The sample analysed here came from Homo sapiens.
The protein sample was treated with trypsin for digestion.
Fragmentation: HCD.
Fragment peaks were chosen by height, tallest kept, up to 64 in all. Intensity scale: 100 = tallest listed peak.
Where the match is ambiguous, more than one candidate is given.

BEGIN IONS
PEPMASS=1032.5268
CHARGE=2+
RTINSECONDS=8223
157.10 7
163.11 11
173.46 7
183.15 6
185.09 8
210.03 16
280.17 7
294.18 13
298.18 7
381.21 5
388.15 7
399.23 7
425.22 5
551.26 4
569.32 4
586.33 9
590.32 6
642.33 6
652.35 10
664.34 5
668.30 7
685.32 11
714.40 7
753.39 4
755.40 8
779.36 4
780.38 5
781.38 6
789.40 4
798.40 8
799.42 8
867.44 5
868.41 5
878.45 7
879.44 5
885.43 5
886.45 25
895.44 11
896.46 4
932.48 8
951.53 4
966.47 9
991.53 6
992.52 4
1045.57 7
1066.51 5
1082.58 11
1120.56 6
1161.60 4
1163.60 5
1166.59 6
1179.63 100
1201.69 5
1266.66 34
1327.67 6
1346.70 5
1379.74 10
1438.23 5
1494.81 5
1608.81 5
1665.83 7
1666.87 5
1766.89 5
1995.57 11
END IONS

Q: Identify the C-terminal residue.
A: The residue is lysine (K).

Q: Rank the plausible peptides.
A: SPITGNDLSPPVSFNLMFK (high)

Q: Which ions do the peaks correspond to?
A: y2 at 294.18; y3 at 425.22; y5 at 652.35; y6 at 799.42; y7 at 886.45; y9 at 1082.58; y10 at 1179.63; y10++ at 590.32; y11 at 1266.66; y12 at 1379.74; y14 at 1608.81; y15 at 1665.83; y16 at 1766.89; b2 at 185.09; b3 at 298.18; b4 at 399.23; b7 at 685.32; b8 at 798.40; b9 at 885.43; y10-H2O at 1161.60; b3-H2O at 280.17; b4-H2O at 381.21; b7-NH3 at 668.30; b8-H2O at 780.38; b8-NH3 at 781.38; b9-NH3 at 868.41; a2 at 157.10; TGND internal at 388.15; PPVSFN internal at 642.33

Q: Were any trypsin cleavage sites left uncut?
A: No.

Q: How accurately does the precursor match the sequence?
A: Since the calculated m/z is 1032.5272, the error works out to -0.3 ppm.

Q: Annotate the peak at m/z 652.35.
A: The ion observed at m/z 652.35 is y5. It represents the last 5 residues (NLMFK), charge 1+.